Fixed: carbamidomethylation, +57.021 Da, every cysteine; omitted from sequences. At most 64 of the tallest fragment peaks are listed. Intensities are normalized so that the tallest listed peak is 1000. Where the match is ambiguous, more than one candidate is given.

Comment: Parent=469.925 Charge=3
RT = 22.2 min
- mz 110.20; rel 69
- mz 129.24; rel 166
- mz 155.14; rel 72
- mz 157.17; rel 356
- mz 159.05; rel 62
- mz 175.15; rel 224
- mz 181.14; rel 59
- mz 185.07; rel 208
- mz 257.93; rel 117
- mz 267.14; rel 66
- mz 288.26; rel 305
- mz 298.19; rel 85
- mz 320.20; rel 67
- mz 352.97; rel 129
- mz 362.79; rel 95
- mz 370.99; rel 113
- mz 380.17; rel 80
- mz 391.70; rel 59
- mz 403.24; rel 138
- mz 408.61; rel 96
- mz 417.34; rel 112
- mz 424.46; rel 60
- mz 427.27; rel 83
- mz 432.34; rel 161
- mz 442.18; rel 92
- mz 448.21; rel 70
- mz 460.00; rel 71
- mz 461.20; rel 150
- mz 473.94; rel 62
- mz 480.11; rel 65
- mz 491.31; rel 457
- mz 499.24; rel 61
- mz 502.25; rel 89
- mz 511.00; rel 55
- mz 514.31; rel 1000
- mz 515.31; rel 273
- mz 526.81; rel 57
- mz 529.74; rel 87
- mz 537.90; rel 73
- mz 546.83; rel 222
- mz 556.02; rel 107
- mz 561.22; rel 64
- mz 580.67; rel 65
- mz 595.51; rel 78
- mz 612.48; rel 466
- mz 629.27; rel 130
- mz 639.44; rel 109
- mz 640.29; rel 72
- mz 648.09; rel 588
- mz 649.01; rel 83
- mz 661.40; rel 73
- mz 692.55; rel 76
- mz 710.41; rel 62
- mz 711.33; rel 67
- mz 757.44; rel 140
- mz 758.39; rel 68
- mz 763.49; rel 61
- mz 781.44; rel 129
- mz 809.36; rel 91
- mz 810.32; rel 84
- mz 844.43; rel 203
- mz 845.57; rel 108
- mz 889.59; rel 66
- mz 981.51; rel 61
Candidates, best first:
- IALEHSKDPEIR	99%
Mods: none; Theoretical neutral mass: 1406.7518 Da; Share of listed intensity explained: 65%; Measured neutral mass: 1406.753 Da
What each peak is: 514.31 is y4 | 648.09 is y11 2+ | 612.48 is y10 2+ | 491.31 is y8 2+ | 157.17 is a2 or y1-H2O | 288.26 is y2 | 515.31 is y4 M+1 | 175.15 is y1 | 546.83 is y9-H2O 2+ | 185.07 is b2 | 844.43 is y7 | 432.34 is y11 3+ | 757.44 is y6 | 629.27 is y5 | 257.93 is y4 2+ | 370.99 is y9 3+ or y6-NH3 2+ | 417.34 is y3 | 845.57 is y7 M+1 | 556.02 is y9 2+ | 408.61 is y10 3+ | 298.19 is b3 | 427.27 is b4 | 110.20 is immonium H | 758.39 is y6 M+1 | 981.51 is y8

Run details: The sample was sourced from Methylorubrum extorquens PA1. Conditions of this sample: strain: PA1; material: bacterial cells; setting: in planta (Arabidopsis thaliana phyllosphere). Digest: trypsin. The fragmentation method was HCD, and the measurements were made on Orbitrap Fusion. Low-resolution MS/MS; allow 0.5 m/z on fragment masses.